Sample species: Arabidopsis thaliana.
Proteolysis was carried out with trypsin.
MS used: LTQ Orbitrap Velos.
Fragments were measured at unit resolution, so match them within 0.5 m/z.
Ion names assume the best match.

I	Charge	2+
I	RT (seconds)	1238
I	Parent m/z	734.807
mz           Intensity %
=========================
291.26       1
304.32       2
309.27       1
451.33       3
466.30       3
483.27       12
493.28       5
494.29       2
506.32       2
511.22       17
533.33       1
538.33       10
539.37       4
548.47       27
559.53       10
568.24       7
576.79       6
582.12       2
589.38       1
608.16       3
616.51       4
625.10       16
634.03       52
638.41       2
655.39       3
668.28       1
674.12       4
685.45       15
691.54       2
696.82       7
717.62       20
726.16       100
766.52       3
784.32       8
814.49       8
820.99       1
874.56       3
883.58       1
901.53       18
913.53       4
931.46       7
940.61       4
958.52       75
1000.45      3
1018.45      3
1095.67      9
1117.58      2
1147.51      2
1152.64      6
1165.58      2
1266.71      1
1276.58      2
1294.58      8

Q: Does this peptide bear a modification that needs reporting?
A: Nope.

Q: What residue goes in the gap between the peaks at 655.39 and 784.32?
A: Observed 128.93, residue mass 129.04, matched to glutamate (E).

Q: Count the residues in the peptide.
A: The peptide has 13 residues.

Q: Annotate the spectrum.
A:
| m/z | ion |
|---|---|
| 304.32 | y2 |
| 451.33 | y3 |
| 466.30 | b9^2 |
| 483.27 | a5 |
| 493.28 | b5-H2O |
| 511.22 | b5 |
| 538.33 | y4 |
| 539.37 | y4 M+1 |
| 548.47 | y9^2 |
| 568.24 | b6 |
| 576.79 | y10^2 |
| 625.10 | y11-H2O^2 |
| 634.03 | y11^2 |
| 655.39 | b7 |
| 685.45 | y5 |
| 726.16 | p-H2O^2 |
| 784.32 | b8 |
| 814.49 | y6 |
| 901.53 | y7 |
| 913.53 | b9-H2O |
| 931.46 | b9 |
| 940.61 | y8-H2O |
| 958.52 | y8 |
| 1000.45 | b10-H2O |
| 1018.45 | b10 |
| 1095.67 | y9 |
| 1147.51 | b11-H2O |
| 1152.64 | y10 |
| 1165.58 | b11 |
| 1276.58 | b12-H2O |
| 1294.58 | b12 |

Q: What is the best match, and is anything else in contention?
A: {"SDNGHGSEFSFER": 0.99}

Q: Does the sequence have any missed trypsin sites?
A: No missed cleavages.

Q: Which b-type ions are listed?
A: b5, b6, b7, b8, b9, b10, b11 and b12.

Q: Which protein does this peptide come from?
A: Vesicle-associated protein 1-1 (PVA11, Q8VZ95), residues 166 to 178 (shared; other genes: 1).